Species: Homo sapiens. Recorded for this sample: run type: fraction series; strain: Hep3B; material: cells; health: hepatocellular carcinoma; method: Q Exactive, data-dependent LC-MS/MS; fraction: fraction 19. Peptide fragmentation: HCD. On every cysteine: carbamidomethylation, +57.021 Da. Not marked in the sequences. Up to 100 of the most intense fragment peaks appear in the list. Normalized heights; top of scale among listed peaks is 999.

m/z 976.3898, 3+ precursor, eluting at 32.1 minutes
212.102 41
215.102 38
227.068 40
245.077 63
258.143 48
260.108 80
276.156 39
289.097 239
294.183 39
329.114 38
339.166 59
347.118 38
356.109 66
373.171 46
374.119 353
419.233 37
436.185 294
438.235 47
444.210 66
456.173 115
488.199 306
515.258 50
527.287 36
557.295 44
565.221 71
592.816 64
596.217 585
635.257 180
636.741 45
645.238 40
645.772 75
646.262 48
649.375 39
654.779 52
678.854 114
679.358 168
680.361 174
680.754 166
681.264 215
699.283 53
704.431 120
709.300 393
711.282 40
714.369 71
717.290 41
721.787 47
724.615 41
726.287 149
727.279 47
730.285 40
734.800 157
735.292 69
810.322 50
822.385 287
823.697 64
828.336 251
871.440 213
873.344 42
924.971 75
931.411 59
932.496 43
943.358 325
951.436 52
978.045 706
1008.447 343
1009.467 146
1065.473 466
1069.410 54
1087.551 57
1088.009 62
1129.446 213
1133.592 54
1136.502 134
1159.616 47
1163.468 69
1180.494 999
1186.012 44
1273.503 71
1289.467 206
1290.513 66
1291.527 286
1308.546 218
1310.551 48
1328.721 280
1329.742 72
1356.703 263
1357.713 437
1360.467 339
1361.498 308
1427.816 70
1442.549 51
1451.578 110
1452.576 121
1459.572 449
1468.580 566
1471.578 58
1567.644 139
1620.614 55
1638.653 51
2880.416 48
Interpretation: KEDDPNEDWCAVCQN(deam)GGELLCCEK [firm]
Modified residues: deamidation on N15
Chemical formula: C117H179N33O47S4
Theoretical neutral mass: 2926.1514 Da
Bond coverage: 20 of 23
Precursor neutral mass: 2926.148 Da
Stretches of unproven order: K1-E2, P5-N6, E23-K24
Peak assignments: 276.156 = y2, 436.185 = y3, 596.217 = y4, 709.300 = y5, 822.385 = y6, 951.436 = y7, 1008.447 = y8, 1065.473 = y9, 1180.494 = y10, 1308.546 = y11, 654.779 = y11(2+), 1468.580 = y12, 734.800 = y12(2+), 1567.644 = y13, 258.143 = b2, 373.171 = b3, 488.199 = b4, 699.283 = b6, 828.336 = b7, 943.358 = b8, 1129.446 = b9, 565.221 = b9(2+), 1289.467 = b10, 645.238 = b10(2+), 680.754 = b11(2+), 1459.572 = b12, 730.285 = b12(2+), 810.322 = b13(2+), 1163.468 = y10-NH3, 1291.527 = y11-NH3, 645.772 = y11-H2O(2+), 646.262 = y11-NH3(2+), 1451.578 = y12-NH3, 726.287 = y12-NH3(2+), 1442.549 = b12-NH3, 721.787 = b12-NH3(2+), 212.102 = int. PN, 227.068 = int. ED-H2O, 245.077 = int. ED, 260.108 = int. VC, 289.097 = int. CQ, 347.118 = int. WC, 456.173 = int. DPNE, 1452.576 = y12-NH3+i